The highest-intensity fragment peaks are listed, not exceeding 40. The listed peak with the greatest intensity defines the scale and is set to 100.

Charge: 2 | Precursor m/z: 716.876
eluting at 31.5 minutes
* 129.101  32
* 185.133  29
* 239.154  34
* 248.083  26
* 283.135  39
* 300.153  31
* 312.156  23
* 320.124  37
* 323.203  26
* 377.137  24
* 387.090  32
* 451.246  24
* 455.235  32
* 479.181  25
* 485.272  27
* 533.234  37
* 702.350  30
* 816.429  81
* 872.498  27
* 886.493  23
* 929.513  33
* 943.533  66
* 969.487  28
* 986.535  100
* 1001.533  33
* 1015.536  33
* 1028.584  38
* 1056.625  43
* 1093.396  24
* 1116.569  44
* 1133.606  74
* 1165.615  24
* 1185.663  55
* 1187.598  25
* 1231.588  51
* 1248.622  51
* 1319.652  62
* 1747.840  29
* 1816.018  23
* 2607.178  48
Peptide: IADFGLARVIEDN - 99%
Modified residues: none
Calculated mass: 1431.7358 Da
Share of listed intensity explained: 57%
Bonds covered: 9 of 12
Order not fixed by the main ion series: A7-V9, D12-N13
What each peak is: 185.13 b2, 248.08 y2, 300.15 b3, 320.12 int DFG, 377.14 y3, 485.27 y9-NH3²⁺, 816.43 y7, 929.51 y8, 943.53 b9, 969.49 y9-NH3, 986.54 y9, 1056.63 b10, 1116.57 y10-NH3, 1133.61 y10, 1185.66 b11, 1231.59 y11-NH3, 1248.62 y11, 1319.65 y12

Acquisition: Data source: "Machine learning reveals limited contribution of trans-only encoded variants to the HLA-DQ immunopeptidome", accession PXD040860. The sample comes from Homo sapiens. Sample conditions: run type: fraction series; strain: IHW09031; material: HLA-homozygous B lymphoblastoid cells; medium: RPMI with 15% fetal bovine serum and sodium pyruvate; extract: HLA-DQ-bound peptides (SPVL3 antibody affinity eluate); fraction: RP-HPLC fraction 24. These peptides were analyzed without prior protease digestion. These spectra were measured on TripleTOF 5600.